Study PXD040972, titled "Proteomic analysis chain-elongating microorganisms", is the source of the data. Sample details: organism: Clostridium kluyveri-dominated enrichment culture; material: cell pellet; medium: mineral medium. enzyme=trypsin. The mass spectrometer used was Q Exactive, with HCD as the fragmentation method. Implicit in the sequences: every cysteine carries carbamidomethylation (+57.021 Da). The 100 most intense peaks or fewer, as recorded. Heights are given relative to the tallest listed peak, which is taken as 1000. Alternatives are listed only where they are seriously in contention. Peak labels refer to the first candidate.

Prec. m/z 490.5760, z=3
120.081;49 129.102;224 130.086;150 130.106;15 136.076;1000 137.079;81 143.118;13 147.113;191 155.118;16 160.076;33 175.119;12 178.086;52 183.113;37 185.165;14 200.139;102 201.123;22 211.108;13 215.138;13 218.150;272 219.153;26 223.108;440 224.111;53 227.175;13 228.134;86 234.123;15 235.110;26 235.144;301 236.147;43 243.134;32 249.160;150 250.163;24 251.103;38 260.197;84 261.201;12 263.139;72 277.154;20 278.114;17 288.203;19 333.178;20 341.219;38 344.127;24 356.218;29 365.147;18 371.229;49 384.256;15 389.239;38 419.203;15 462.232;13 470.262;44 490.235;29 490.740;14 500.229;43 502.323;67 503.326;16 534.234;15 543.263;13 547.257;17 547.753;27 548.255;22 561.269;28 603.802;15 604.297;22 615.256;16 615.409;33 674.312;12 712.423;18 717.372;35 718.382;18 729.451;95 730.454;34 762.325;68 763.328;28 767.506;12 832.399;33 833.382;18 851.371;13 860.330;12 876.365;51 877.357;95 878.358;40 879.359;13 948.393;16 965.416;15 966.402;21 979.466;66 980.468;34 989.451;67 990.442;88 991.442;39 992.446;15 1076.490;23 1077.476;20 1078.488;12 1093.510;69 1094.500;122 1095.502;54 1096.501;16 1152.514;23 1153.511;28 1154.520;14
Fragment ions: 147.113 [y1+], 218.150 [y2+], 333.178 [y3+], 561.269 [y5+], 717.372 [y6+], 832.399 [y7+], 979.466 [y8+], 1094.500 [y9+], 547.753 [y9++], 604.297 [y10++], 263.139 [b2+], 129.102 [y1-H2O+], 130.086 [y1-NH3+], 200.139 [y2-H2O+], 201.123 [y2-NH3+], 543.263 [y5-H2O+], 1076.490 [y9-H2O+], 1077.476 [y9-NH3+], 235.144 [a2+], 249.160 [internal-YI-CO], 277.154 [internal-YI], 344.127 [internal-PMD], 419.203 [internal-FDR], 500.229 [internal-DRPM], 534.234 [internal-N[Deamidated]FDR], 120.081 [imm(F)], 136.076 [imm(Y)], 130.106 [y1-H2O+ isotope], 137.079 [imm(Y) isotope], 219.153 [y2+ isotope], 236.147 [a2+ isotope], 250.163 [internal-YI-CO isotope], 548.255 [y9++ isotope], 718.382 [y6+ isotope], 980.468 [y8+ isotope], 1078.488 [y9-NH3+ isotope], 1095.502 [y9+ isotope], 1096.501 [y9+ 2nd isotope]
Best match: VYIN[Deamidated]FDRPMDAK (0.65); alternatively VYINFDRPMDAK via the M+1 peak (0.30)
Deamidation and a 13C precursor both add about 1 Da.
Measured neutral mass: 1468.706 Da